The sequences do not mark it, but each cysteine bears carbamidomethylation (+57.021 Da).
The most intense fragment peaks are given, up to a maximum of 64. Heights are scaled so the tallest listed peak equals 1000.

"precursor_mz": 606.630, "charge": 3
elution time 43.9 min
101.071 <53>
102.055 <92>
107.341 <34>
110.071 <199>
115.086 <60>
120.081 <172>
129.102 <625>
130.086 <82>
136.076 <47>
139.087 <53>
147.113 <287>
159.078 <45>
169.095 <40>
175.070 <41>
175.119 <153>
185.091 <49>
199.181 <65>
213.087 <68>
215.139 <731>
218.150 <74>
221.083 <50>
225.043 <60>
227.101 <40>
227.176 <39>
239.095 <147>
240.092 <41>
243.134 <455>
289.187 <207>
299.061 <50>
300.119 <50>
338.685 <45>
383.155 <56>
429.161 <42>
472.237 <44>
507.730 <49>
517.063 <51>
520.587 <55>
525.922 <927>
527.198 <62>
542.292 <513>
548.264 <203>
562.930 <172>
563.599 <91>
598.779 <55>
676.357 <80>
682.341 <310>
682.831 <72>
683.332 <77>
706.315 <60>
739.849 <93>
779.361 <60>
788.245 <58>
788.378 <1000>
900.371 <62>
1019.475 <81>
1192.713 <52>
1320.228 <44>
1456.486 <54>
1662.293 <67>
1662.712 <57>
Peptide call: IEPDSEKDEVKGSDAAK, probability 99%
Molecular formula: C75H124N20O32 | Share of listed intensity explained: 63% | Cleavages seen: 8 of 16 | Species: Homo sapiens
Explained peaks: 788.38 (y15++) | 525.92 (y15+++) | 215.14 (a2) | 129.10 (y1-H2O) | 243.13 (b2) | 682.34 (y13++) | 147.11 (y1) | 289.19 (y3) | 548.26 (y6) | 739.85 (y14++) | 102.06 (immonium E) | 130.09 (y1-NH3) | 676.36 (y7) | 218.15 (y2) | 213.09 (internal PD) | 300.12 (internal PDS) | 185.09 (internal PD-CO) | 338.69 (y7++) | 472.24 (internal KDEV) | 429.16 (internal EPDS) | 227.10 (internal EP)

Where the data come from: Sample: Homo sapiens. Experimental condition: strain: primary erythroid progenitor (CFU-E) cells; material: whole cell lysate; clinical group: healthy donor; treatment: unstimulated, growth factor deprived; method: label-free LC-MS/MS, Q Exactive. Proteolytic enzyme: trypsin. Fragmentation = HCD.